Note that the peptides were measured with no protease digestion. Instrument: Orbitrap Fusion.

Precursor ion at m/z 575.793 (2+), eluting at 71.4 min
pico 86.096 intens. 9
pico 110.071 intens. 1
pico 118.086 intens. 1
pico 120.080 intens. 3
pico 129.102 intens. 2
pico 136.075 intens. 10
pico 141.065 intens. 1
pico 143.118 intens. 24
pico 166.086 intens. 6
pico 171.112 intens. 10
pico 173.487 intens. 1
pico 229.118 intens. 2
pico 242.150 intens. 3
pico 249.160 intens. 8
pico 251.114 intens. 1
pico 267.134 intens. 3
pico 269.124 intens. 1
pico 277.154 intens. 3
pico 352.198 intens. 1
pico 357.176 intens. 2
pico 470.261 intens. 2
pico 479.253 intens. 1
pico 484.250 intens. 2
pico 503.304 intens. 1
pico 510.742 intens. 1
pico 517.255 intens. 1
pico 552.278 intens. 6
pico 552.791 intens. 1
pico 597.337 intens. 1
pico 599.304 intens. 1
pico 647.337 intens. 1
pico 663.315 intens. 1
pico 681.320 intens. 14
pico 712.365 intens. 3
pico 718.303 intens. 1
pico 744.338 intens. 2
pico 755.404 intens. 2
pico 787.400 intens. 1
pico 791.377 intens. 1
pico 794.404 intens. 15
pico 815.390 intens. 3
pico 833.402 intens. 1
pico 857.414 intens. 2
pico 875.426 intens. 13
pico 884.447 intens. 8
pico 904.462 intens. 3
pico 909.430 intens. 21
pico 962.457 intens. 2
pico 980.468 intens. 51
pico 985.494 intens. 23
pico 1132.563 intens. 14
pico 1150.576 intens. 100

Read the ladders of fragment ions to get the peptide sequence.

Neutral precursor mass: 1149.571 Da, from m/z 575.793 at charge 2+.

Start at 19.018 (water plus a proton) and follow the y series from the C-terminus:
y1 166.086: +147.068 = F
y2 267.134: +101.048 = T
y4 552.278: +285.144 = possibly E + R, or V + W
y5 681.320: +129.042 = E
y6 794.404: +113.084 = L/I
y7 909.430: +115.026 = D
y8 980.468: +71.038 = A
Going from the last y ion to the whole peptide (MH+): 170.11 = possibly A + V, or G + L/I

Beginning at a proton (1.007), read the b ions from the N-terminus:
b2 171.112: +170.105 = possibly A + V, or G + L/I
b3 242.150: +71.038 = A
b4 357.176: +115.026 = D
b5 470.261: +113.085 = L/I
b6 599.304: +129.043 = E
b7 755.404: +156.100 = R
b8 884.447: +129.043 = E
b9 985.494: +101.047 = T
Subtract the last b ion from the whole peptide (MH+, less water): 147.07 = F

Reading, N- to C-terminus: [170.105]ADLERETF (unresolved stretches are given as masses). I and L are not distinguished.

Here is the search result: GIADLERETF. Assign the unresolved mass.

GI weighs 170.106, for the gap of 170.105.
Its calculated mass is 1149.567 Da, and the precursor gives 1149.571.

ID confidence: 0.99
Fragment matches: 86.096 immonium L/I, 120.080 immonium F, 143.118 a2, 166.086 y1, 171.112 b2, 229.118 DL internal, 242.150 b3, 267.134 y2, 357.176 b4, 470.261 b5, 484.250 b9-H2O++, 552.278 y4, 599.304 b6, 663.315 y5-H2O, 681.320 y5, 755.404 b7, 794.404 y6, 884.447 b8, 909.430 y7, 962.457 y8-H2O, 980.468 y8, 985.494 b9, 1150.576 prec